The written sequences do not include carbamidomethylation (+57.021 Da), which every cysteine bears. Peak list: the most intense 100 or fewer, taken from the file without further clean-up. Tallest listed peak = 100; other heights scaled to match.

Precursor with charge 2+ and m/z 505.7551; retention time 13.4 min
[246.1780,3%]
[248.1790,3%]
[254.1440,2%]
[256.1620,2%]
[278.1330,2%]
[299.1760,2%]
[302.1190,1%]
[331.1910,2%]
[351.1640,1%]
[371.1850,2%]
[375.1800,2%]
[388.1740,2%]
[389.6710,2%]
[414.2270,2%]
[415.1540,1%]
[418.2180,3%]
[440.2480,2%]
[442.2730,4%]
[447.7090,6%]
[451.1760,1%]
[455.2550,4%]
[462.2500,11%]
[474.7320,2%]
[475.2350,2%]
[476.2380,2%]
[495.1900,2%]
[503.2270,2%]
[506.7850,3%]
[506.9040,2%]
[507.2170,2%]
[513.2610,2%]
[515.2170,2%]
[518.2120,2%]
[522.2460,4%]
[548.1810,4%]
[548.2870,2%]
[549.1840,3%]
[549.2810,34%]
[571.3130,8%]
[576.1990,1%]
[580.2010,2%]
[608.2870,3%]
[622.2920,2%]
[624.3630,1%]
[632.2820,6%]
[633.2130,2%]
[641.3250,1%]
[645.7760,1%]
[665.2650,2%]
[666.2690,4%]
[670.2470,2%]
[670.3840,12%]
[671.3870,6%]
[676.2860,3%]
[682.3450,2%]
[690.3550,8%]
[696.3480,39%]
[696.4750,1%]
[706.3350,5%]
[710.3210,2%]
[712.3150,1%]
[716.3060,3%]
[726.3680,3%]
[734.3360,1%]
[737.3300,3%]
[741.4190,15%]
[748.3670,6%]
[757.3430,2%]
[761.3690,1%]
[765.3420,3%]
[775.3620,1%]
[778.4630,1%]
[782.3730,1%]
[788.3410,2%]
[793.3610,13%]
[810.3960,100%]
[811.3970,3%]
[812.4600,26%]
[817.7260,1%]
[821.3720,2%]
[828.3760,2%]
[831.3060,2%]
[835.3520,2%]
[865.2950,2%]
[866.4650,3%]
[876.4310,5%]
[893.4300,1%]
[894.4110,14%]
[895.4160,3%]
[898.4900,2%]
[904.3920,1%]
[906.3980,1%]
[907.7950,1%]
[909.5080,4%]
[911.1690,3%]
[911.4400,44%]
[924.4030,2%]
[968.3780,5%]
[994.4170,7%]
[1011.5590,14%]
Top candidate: VTNFSTDVK
Match probability: 99%
Modifications: none
Elemental formula: C44H71N11O16
Calculated monoisotopic mass: 1009.5080 Da
Error: -12.2 ppm
Taxon: Periconia digitata
Neutral mass: 1009.496 Da
Fragment matches:
| m/z | ion |
|---|---|
| 246.1780 | y(2) |
| 462.2500 | y(4) |
| 549.2810 | y(5) |
| 696.3480 | y(6) |
| 810.3960 | y(7) |
| 911.4400 | y(8) |
| 793.3610 | y(7)-17 |
| 893.4300 | y(8)-18 |
| 894.4110 | y(8)-17 |
| 447.7090 | y(8)-17^2 |
| 451.1760 | internal-FSTD |
| 811.3970 | y(7) M+1 |
| 895.4160 | y(8)-17 M+1 |

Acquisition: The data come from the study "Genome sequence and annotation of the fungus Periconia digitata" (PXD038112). Source species: Periconia digitata. Experimental condition: strain: Y3 (CNCM I-4278); material: mycelium. Digestion was done with trypsin. For these measurements the instrument was timsTOF Pro.